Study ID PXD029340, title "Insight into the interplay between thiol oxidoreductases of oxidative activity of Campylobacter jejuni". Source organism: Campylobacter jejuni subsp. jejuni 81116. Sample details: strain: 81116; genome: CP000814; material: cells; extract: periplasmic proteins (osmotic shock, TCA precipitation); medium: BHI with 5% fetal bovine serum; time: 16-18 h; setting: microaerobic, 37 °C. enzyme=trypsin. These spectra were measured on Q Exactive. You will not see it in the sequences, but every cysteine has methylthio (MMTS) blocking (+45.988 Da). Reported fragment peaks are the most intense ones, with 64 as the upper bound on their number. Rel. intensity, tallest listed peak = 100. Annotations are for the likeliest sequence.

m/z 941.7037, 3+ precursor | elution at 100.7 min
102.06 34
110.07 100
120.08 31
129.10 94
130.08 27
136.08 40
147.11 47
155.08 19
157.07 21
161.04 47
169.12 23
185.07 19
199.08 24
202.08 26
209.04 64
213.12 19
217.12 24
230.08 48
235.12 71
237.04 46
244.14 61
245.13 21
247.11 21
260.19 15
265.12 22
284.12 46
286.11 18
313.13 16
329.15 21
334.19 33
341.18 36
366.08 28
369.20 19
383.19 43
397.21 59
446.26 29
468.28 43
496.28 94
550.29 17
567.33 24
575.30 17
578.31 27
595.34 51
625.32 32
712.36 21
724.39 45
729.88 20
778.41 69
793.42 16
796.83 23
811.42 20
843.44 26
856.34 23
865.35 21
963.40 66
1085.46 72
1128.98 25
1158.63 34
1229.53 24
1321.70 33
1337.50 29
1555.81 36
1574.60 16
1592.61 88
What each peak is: 446.26 -> y4, 575.30 -> y5, 712.36 -> y6, 1337.50 -> y11, 1592.61 -> y14, 796.83 -> y14++, 865.35 -> y15++, 963.40 -> y17++, 1085.46 -> y19++, 1128.98 -> y20++, 1229.53 -> y22++, 366.08 -> b3, 1574.60 -> y14-H2O, 856.34 -> y15-H2O++, 209.04 -> a2, 334.19 -> internal PVH, 578.31 -> internal PFPVH, 102.06 -> immonium E, 110.07 -> immonium H, 120.08 -> immonium F
Interpretation: SCESNSPFPVHPGTPECCTHEGLEK - 90%
Molecular formula: C115H175N31O40S6 | Mass error: -1.6 ppm | Explained intensity: 33% | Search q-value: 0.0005